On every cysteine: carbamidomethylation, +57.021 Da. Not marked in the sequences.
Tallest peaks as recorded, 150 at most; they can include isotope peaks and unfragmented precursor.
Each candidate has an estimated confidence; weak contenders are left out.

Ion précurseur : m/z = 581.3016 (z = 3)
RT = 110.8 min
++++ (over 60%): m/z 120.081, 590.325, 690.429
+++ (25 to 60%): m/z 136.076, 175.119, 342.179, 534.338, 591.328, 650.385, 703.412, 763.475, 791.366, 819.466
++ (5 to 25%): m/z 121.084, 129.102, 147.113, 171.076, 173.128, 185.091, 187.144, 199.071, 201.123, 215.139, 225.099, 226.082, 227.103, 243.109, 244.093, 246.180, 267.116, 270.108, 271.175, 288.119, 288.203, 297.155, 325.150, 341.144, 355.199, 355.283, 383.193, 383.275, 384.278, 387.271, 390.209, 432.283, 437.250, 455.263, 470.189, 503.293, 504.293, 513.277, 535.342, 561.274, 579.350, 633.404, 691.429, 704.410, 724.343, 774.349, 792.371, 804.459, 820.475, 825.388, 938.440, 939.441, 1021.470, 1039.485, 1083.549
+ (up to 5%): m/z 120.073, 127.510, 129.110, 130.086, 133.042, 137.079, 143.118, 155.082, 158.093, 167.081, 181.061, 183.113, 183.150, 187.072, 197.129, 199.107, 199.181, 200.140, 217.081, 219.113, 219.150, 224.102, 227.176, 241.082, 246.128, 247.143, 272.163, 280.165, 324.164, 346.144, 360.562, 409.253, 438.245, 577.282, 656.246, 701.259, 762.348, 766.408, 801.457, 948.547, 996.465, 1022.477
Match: QRLDYDFTLSLTNR, near certain
Elemental formula: C76H120N22O25; Cleavages seen: 8 of 13; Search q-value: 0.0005; Observed mass: 1740.883 Da; Residues the ladder does not order: Q1-D4, Y5-D6, T12-N13
Matched peaks:
mz,ion
175.119,y1
390.209,y3
503.293,y4
590.325,y5
703.412,y6
804.459,y7
513.277,b4
791.366,b6
938.440,b7
1039.485,b8
158.093,y1-NH3
1021.470,b8-H2O
120.081,F immonium
136.076,Y immonium
121.084,F immonium M+1
137.079,Y immonium M+1
504.293,y4 M+1
591.328,y5 M+1
704.410,y6 M+1
792.371,b6 M+1
939.441,b7 M+1
1022.477,b8-H2O M+1

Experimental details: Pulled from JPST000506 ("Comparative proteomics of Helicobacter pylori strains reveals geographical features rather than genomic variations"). Sample conditions: organism: Helicobacter pylori. Digestion: trypsin.